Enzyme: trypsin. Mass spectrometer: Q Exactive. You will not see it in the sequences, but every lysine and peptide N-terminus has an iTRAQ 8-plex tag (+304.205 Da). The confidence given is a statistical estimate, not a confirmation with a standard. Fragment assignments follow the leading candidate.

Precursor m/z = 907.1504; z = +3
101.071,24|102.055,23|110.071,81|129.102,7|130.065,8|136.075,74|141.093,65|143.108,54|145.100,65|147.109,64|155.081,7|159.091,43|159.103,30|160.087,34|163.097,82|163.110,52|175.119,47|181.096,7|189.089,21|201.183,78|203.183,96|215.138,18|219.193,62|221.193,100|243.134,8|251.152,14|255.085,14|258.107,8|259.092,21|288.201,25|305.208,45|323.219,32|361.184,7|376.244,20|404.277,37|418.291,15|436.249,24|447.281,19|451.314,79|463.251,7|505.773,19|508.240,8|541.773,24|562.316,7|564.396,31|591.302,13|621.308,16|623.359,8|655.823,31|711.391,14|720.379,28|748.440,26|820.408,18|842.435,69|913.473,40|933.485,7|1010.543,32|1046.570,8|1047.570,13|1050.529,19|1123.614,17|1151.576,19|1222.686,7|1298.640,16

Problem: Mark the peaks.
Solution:
  175.119 y1
  361.184 y3
  181.096 y3++
  842.435 y8
  913.473 y9
  1050.529 y10
  1151.576 y11
  1298.640 y12
  404.277 b1
  1010.543 b6
  1123.614 b7
  1222.686 b8
  101.071 imm Q
  102.055 imm E
  110.071 imm H

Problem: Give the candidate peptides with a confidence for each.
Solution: VFTTQELVQAFTHAPAALEADR
Chance of being right: 99%

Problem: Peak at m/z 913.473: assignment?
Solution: m/z 913.473 is assigned as y9, that is, the last 9 residues (APAALEADR), charge 1+.

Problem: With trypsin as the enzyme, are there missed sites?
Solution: None were missed.

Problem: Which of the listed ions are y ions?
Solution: y1, y3, y8, y9, y10, y11 and y12.